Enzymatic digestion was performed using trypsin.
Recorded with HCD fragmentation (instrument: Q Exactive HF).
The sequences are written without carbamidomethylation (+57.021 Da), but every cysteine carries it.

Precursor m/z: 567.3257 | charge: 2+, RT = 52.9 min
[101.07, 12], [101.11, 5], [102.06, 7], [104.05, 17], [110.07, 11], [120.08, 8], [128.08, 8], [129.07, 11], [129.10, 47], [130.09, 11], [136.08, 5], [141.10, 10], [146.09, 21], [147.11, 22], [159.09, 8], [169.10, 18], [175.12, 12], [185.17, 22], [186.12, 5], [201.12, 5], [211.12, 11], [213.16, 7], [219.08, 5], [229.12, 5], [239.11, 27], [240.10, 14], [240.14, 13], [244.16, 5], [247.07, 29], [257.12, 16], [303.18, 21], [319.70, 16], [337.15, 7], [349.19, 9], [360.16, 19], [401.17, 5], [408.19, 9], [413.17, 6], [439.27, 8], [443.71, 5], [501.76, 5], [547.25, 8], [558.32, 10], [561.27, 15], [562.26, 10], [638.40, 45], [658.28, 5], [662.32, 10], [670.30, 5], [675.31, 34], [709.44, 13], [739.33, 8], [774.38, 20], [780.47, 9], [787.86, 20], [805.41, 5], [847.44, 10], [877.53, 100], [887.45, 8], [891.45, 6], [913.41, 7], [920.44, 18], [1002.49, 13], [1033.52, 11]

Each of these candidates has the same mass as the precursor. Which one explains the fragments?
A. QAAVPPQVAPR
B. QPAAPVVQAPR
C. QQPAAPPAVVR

Selected: C, QQPAAPPAVVR. The matched b and y ions number 1 for A, 1 for B and 8 for C.

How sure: 0.99
Ions assigned: [(175.12, "y1"), (638.40, "y6"), (319.70, "y6^2+"), (709.44, "y7"), (780.47, "y8"), (877.53, "y9"), (439.27, "y9^2+"), (257.12, "b2"), (239.11, "b2-H2O"), (240.10, "b2-NH3"), (337.15, "b3-NH3"), (408.19, "b4-NH3"), (101.07, "a1"), (558.32, "precursor-H2O^2+"), (240.14, "int(PAA)")]
Apparently also in the isolation window: KPAEDEWGKTPDAMK, 3+, precursor 568.28. Ions: y1 147.11, y3 349.19, y5 561.27, y6 662.32, b6 670.30, y8 847.44, b8 913.41, y9 1033.52